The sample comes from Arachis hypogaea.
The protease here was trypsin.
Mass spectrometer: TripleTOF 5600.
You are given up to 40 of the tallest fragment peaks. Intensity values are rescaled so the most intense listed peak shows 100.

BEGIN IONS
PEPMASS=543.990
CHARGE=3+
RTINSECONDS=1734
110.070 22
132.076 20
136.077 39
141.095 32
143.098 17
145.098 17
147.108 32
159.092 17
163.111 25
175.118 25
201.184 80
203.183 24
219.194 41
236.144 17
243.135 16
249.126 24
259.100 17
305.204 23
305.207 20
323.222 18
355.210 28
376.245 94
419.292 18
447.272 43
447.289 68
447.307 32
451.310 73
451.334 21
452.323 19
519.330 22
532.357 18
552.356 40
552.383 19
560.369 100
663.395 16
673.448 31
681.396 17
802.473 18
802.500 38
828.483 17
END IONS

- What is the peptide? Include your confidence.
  {"(+304.21)-AAILEFETK(+304.21)": "99%"}

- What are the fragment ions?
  {"cleaved tag": 305.207, "b1": 376.245, "a2": 419.292, "b2": 447.289, "y1": 451.310, "y2": 552.356, "b3": 560.369, "y3-H2O": 663.395, "b4": 673.448, "y3": 681.396, "b5": 802.500, "y4": 828.483}

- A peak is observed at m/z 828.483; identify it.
  At m/z 828.483 the ion is y4, which denotes the last 4 residues (FETK), charge 1+.

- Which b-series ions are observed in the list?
  b1, b2, b3, b4 and b5.

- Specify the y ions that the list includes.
  y1, y2, y3 and y4.

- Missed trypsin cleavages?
  Count: 0.